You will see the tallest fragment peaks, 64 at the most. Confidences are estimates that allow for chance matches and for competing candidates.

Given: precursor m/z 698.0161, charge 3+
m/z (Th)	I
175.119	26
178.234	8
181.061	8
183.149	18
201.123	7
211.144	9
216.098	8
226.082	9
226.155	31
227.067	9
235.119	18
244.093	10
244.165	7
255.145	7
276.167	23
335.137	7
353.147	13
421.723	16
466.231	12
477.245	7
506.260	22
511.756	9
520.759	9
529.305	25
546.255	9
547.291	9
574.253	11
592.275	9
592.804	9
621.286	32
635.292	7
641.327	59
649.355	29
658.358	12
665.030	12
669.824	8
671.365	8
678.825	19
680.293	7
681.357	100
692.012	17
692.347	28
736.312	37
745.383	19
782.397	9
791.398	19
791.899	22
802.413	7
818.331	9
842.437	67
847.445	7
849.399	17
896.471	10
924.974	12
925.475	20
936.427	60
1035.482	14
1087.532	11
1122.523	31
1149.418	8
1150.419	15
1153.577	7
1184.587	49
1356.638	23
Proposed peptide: QDGPLPKPHSVSLN(deam)DTETR - 99%
Modified residues: deamidation on N14 | Calculated mass: 2091.0233 Da | Precursor error: +1.5 ppm | Bond coverage: 12 of 18 | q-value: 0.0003 | Measured neutral mass: 2091.026 Da
Assigned peaks: 175.119 = y(1) | 216.098 = a(2) | 226.082 = b(2)-18 | 227.067 = b(2)-17 | 244.093 = b(2) | 276.167 = y(2) | 477.245 = b(9)-17^2 | 506.260 = y(4) | 520.759 = b(10)-17^2 | 621.286 = y(5) | 669.824 = y(12)-18^2 | 678.825 = y(12)^2 | 692.012 = prec-18^3 | 692.347 = prec-17^3 | 736.312 = y(6) | 782.397 = y(14)-18^2 | 791.398 = y(14)^2 | 791.899 = y(14)^2 13C | 849.399 = y(7) | 896.471 = y(16)^2 | 924.974 = y(17)^2 | 925.475 = y(17)^2 13C | 936.427 = y(8) | 1122.523 = y(10) | 1356.638 = y(12)

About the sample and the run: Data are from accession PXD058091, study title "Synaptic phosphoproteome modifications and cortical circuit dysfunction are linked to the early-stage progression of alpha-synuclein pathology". The sample analysed here came from Mus musculus. The sample: strain: C57; material: sensorimotor cortex homogenate; treatment: alpha-synuclein preformed fibrils; time: 3 months post-injection; extract: phosphopeptide enrichment (PolyMAC). Proteolytic enzyme: trypsin. Setup: Orbitrap Fusion Lumos, HCD.